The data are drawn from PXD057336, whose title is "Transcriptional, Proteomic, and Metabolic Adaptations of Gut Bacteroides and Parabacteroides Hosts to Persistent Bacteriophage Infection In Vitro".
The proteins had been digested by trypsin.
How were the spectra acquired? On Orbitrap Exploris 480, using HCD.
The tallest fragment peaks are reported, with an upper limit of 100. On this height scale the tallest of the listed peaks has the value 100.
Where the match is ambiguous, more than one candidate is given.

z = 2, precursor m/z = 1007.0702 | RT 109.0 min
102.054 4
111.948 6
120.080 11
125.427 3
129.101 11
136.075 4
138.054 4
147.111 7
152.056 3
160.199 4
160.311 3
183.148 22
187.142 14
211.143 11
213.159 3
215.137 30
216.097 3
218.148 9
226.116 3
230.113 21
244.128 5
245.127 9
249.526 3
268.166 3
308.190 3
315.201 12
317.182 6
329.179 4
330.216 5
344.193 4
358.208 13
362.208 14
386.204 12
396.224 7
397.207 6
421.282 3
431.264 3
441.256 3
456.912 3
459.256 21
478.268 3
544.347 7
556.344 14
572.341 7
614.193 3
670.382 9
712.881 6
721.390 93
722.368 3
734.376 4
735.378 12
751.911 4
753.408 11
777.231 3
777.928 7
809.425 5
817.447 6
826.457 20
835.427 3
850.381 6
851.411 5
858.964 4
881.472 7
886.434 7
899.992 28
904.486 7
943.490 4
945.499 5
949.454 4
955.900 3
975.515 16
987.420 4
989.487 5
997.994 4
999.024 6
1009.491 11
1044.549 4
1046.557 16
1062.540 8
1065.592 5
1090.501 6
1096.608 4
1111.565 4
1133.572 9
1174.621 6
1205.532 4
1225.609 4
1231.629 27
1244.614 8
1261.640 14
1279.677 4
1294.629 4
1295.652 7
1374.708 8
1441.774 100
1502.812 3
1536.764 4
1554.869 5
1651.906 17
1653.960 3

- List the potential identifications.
  1) TIFPIPLGQAASFNPQIAK (90%)

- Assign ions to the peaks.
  {"immonium F": 120.08, "y1-H2O": 129.10, "y1": 147.11, "int PI-CO": 183.15, "a2": 187.14, "int PI": 211.14, "b2": 215.14, "y2": 218.15, "int PQ": 226.12, "int AAS": 230.11, "int FP": 245.13, "int PLG": 268.17, "b3-H2O": 344.19, "int IFP": 358.21, "b3": 362.21, "int PLGQ": 396.22, "a4": 431.26, "b4-H2O": 441.26, "b4": 459.26, "a5": 544.35, "y5": 556.34, "b5": 572.34, "y6": 670.38, "y14-NH3(2+)": 712.88, "y14(2+)": 721.39, "y15(2+)": 777.93, "y7": 817.45, "y16(2+)": 826.46, "y17(2+)": 899.99, "y8": 904.49, "y9": 975.52, "y10": 1046.56, "y11": 1174.62, "y12": 1231.63, "y14": 1441.77, "y15": 1554.87, "y16": 1651.91}